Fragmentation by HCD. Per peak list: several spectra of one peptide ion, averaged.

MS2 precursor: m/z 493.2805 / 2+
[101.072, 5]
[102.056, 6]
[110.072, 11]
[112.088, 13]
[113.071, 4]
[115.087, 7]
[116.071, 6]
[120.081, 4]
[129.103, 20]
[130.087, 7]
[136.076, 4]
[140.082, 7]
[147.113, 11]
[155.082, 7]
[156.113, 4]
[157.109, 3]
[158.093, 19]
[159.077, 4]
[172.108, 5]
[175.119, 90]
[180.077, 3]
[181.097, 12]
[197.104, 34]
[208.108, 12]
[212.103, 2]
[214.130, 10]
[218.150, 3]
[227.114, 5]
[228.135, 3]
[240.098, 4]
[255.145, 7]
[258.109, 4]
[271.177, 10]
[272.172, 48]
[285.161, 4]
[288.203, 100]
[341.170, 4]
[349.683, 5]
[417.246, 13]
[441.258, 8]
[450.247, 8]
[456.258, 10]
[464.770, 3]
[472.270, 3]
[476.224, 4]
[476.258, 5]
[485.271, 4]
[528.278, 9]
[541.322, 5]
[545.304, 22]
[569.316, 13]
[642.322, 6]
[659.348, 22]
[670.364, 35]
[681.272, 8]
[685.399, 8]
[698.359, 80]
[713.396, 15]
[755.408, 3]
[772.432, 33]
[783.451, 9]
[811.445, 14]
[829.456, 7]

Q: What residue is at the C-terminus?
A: R = arginine.

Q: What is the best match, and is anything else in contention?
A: GRLNQEIR (0.99)

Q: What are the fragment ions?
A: Imm-Q 101.072; Imm-E 102.056; Imm-R-NH3 112.088; y1-H2O 157.109; y1-NH3 158.093; y1 175.119; b2-NH3 197.104; b2 214.130; int(LN) 228.135; int(QE-H2O) 240.098; int(QE) 258.109; y2-NH3 271.177; b5++ 285.161; y2 288.203; b6-NH3++ 341.170; b6++ 349.683; y3 417.246; b4 441.258; y7-NH3++ 456.258; y7++ 464.770; y4-NH3 528.278; a5 541.322; y4 545.304; b5 569.316; y5-NH3 642.322; y5 659.348; a6 670.364; b6 698.359; y6-NH3 755.408; y6 772.432; a7 783.451; b7 811.445